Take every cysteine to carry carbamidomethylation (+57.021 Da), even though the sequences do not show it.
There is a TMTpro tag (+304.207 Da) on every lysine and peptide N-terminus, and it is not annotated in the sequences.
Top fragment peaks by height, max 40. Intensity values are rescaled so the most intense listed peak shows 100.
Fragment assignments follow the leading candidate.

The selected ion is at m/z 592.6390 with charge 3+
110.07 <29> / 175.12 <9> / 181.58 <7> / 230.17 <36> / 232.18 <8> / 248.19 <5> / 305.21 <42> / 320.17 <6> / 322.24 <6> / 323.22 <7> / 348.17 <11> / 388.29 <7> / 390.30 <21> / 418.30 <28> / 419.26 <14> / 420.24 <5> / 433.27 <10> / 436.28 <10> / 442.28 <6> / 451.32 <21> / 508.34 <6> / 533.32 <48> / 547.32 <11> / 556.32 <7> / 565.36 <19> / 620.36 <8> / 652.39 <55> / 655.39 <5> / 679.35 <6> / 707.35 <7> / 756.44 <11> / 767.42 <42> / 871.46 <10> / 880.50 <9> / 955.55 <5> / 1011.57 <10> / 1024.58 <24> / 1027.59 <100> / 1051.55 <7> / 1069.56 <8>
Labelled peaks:
175.12,y1
442.28,y4
556.32,y5
655.39,y6
756.44,y7
871.46,y8
1069.56,y10
419.26,b1
547.32,b2
707.35,b3
1051.55,y10-H2O
679.35,a3
305.21,intact tag
Proposed peptides:
- NQCPTDTVNPVAR - 0.90
Mods: only the fixed ones
Precursor mass error: -0.3 ppm
Backbone bonds with an ion: 9 of 12
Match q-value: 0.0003
Source protein: Growth factor receptor-bound protein 10 (Grb10, Q60760)
Protein positions: 171-183
Neutral mass: 1774.895 Da

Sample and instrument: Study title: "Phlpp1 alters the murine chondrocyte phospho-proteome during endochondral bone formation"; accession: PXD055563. Species of origin: Mus musculus. Recorded for this sample: material: chondrocytes; extract: total protein (unenriched); fraction: 05. Digest: trypsin. Mass spectrometer: Orbitrap Fusion Lumos.